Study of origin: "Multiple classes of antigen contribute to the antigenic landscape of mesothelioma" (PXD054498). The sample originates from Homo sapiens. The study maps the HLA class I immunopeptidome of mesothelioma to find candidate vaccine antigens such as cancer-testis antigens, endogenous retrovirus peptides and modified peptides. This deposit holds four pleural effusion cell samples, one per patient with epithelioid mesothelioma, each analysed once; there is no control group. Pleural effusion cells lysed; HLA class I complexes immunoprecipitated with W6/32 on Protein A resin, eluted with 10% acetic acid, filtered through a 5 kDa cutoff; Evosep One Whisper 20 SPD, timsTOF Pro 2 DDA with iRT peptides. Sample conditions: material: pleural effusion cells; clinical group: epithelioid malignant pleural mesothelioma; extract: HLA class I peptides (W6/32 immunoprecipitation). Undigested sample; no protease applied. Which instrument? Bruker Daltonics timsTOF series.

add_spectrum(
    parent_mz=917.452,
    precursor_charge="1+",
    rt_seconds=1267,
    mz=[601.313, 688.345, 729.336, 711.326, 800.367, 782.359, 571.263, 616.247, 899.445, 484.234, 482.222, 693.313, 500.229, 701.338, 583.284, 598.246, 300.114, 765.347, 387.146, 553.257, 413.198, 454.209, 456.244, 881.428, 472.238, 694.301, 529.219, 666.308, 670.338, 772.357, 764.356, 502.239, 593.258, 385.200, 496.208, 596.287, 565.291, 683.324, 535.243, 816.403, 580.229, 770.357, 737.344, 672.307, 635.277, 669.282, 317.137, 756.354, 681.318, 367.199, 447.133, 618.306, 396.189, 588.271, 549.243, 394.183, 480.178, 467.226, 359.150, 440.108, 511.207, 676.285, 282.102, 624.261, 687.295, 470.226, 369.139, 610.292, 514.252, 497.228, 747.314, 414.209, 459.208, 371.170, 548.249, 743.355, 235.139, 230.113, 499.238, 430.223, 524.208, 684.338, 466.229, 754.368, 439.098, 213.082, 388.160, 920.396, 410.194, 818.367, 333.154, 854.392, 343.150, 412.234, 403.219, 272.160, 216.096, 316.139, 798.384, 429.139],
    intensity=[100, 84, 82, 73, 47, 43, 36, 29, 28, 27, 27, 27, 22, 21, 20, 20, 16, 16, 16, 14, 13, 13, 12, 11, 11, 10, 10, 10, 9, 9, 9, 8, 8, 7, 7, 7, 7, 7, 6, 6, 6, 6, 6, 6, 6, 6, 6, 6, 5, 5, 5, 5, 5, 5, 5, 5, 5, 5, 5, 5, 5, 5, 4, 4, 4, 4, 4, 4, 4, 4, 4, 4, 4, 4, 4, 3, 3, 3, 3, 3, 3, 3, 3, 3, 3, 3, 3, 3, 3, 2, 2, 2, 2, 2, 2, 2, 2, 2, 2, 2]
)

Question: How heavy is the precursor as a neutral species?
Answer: The expression (m/z − 1.00728) × 1 evaluates to 916.445 Da.

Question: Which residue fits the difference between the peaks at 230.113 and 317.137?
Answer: Subtraction gives 87.024, which matches the residue mass of serine (S) (87.032).

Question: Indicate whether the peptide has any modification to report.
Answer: Nope.

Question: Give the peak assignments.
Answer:
- y6, 601.313
- y7, 688.345
- b7, 729.336
- b7-H2O, 711.326
- b8, 800.367
- b8-H2O, 782.359
- b6, 616.247
- precursor-H2O, 899.445
- int PDSLA, 484.234
- a7, 701.338
- b6-H2O, 598.246
- int SPD, 300.114
- int SPDS, 387.146
- int PDSL, 413.198
- b5, 529.219
- y7-H2O, 670.338
- y8, 816.403
- b3, 317.137
- b4-H2O, 396.189
- b5-H2O, 511.207
- int SPD-H2O, 282.102
- b2, 230.113
- int PD, 213.082
- int SLA, 272.160
- int QS, 216.096
- y8-H2O, 798.384

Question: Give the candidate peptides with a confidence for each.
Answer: TQSPDSLAV, 99%

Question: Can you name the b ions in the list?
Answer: b2, b3, b5, b6, b7 and b8.

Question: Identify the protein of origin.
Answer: Immunoglobulin kappa variable 4-1 (IGKV4-1, P06312), residues 25 to 33.